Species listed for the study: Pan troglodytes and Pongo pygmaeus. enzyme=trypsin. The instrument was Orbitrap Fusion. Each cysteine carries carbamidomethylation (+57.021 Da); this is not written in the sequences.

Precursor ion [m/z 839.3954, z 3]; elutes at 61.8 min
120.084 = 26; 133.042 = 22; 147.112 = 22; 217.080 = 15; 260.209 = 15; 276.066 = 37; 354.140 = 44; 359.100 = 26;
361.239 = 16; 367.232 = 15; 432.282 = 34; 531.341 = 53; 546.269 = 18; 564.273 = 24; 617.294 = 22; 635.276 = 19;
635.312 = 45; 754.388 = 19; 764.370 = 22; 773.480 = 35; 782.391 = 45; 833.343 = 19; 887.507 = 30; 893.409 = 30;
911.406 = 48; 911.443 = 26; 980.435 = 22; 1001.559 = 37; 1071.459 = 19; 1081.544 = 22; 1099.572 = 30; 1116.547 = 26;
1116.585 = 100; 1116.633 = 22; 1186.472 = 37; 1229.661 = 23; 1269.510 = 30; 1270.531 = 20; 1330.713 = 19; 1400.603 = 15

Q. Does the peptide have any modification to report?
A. No reportable modification.

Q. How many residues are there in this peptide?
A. The peptide is 22 residues long.

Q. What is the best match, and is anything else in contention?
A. {"ESHPLAFECDTLDNNEIVATIK": "firm, 99%"}

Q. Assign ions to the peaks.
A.
120.084,immonium F
133.042,immonium C(cam)
147.112,y1
217.080,b2
276.066,internal-CD
354.140,b3
361.239,y3
432.282,y4
531.341,y5
546.269,b5-H2O
564.273,b5
617.294,b6-H2O
635.276,b11-H2O++
635.312,b6
754.388,a7
764.370,b7-H2O
773.480,y7
782.391,b7
887.507,y8
893.409,b8-H2O
911.443,b8
1001.559,y9
1071.459,b9
1099.572,y10-NH3
1116.585,y10
1186.472,b10
1229.661,y11
1269.510,b11-H2O
1330.713,y12
1400.603,b12

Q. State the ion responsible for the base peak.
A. At m/z 1116.585: y10, corresponding to the last 10 residues (DNNEIVATIK), charge 1+.

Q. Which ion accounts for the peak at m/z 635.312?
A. The identity of the m/z 635.312 peak is b6: the first 6 residues (ESHPLA), charge 1+.

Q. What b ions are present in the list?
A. b2, b3, b5, b6, b7, b8, b9, b10 and b12.

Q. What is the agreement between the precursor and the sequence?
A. A theoretical m/z of 839.4040 puts the error at -10.2 ppm.